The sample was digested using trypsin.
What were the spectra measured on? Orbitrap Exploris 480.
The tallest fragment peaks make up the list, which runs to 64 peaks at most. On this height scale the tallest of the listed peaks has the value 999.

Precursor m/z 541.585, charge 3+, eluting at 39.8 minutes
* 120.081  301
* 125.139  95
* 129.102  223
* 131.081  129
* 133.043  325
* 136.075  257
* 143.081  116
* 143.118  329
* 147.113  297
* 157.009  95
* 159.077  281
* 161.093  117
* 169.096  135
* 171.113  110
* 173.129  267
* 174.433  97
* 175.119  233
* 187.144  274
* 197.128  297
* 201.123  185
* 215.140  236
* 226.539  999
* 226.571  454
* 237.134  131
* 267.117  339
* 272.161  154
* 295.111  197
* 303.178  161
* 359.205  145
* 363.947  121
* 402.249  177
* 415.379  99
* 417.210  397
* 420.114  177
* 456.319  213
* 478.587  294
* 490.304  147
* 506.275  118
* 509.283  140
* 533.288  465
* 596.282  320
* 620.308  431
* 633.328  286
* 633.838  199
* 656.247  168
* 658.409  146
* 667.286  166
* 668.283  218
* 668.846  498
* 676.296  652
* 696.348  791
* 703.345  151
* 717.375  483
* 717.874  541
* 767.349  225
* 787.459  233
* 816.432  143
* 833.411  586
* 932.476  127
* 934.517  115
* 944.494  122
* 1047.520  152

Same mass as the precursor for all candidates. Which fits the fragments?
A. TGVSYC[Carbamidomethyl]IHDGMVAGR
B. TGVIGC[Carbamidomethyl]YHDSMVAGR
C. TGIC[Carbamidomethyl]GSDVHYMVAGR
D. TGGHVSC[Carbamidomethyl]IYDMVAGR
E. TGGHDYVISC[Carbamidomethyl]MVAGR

The answer is C. For the b and y ions, the match counts are 6 for A, 6 for B, 13 for C, 5 for D and 5 for E.

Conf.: 99%
Matched peaks: y6+ = 696.35, y12++ = 676.30, y7+ = 833.41, y5+ = 533.29, y7++ = 417.21, imm C(cam) = 133.04, y11++ = 596.28, b2+ = 159.08, imm Y = 136.08, y1+ = 175.12, y4+ = 402.25, y12-H2O++ = 667.29, y3+ = 303.18, b3+ = 272.16, y9+ = 1047.52, a2+ = 131.08, y8+ = 932.48